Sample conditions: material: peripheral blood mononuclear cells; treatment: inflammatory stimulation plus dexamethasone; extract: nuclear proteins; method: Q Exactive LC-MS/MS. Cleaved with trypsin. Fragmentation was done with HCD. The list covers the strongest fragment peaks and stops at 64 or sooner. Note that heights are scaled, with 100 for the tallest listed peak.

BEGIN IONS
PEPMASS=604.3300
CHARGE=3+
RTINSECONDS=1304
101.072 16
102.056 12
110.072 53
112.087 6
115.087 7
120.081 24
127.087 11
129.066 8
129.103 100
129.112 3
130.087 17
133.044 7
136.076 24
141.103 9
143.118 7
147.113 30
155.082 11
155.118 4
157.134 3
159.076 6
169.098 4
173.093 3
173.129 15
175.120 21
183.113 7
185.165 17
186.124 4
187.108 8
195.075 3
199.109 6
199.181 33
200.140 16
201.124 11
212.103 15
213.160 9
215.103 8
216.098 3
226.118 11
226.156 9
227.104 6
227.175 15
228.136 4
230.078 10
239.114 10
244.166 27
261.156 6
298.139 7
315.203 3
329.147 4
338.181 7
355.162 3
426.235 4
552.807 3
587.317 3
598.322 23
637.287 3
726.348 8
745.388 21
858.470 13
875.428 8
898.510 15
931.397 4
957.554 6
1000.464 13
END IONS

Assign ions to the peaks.
147.11 (y1), 244.17 (y2), 315.20 (y3), 598.32 (y6), 745.39 (y7), 858.47 (y8), 957.55 (y9), 201.12 (b2), 338.18 (b3), 726.35 (b7), 129.10 (y1-H2O), 130.09 (y1-NH3), 226.16 (y2-H2O), 426.24 (y4-H2O), 183.11 (b2-H2O), 173.13 (a2), 298.14 (internal PEA), 355.16 (internal GPEA), 102.06 (immonium E), 110.07 (immonium H), 120.08 (immonium F)

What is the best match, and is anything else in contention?
VTHTETGKVLFGPEAPK - 99%

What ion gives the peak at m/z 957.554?
The peak at m/z 957.554 belongs to y9, i.e. the last 9 residues (VLFGPEAPK), charge 1+.

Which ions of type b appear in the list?
b2, b3 and b7.

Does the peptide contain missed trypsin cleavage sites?
The peptide has 1, after K8.